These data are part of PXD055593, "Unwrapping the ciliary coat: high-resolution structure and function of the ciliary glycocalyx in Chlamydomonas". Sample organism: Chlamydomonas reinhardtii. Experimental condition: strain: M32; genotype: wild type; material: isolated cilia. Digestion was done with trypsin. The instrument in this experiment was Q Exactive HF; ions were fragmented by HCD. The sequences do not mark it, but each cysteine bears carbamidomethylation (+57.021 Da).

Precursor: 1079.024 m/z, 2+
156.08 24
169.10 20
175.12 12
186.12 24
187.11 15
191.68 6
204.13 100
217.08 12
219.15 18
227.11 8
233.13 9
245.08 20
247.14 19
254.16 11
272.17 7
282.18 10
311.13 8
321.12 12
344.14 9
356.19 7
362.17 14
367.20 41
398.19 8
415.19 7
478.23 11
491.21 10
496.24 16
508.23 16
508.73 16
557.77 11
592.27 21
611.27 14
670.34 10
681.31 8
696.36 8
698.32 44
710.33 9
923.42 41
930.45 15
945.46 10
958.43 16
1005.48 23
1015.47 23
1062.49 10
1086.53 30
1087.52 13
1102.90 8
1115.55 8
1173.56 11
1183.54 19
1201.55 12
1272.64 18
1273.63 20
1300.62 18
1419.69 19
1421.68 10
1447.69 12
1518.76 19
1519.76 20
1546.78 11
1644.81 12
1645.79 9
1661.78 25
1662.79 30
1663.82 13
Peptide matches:
  RPGESGNPYGVSVFVDEYGK (99%)
Matched intensity: 63%
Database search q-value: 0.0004
Neutral mass: 2156.033 Da
Peak identities: [(186.12, "y2-H2O"), (187.11, "y2-NH3"), (204.13, "y2"), (217.08, "internal ES"), (219.15, "internal VF-CO"), (245.08, "internal DE"), (247.14, "internal VF"), (254.16, "b2"), (344.14, "internal VDE"), (362.17, "internal FVD"), (367.20, "y3"), (478.23, "y4-H2O"), (491.21, "internal FVDE"), (496.24, "y4"), (508.23, "b10++"), (508.73, "b10++ isotope"), (557.77, "b11++"), (592.27, "b12-H2O++"), (611.27, "y5"), (698.32, "b7"), (710.33, "y6"), (958.43, "b9"), (1015.47, "b10"), (1173.56, "a12"), (1183.54, "b12-H2O"), (1201.55, "b12"), (1300.62, "b13"), (1419.69, "a14"), (1447.69, "b14"), (1518.76, "a15"), (1519.76, "a15 isotope"), (1546.78, "b15"), (1661.78, "b16"), (1662.79, "b16 isotope")]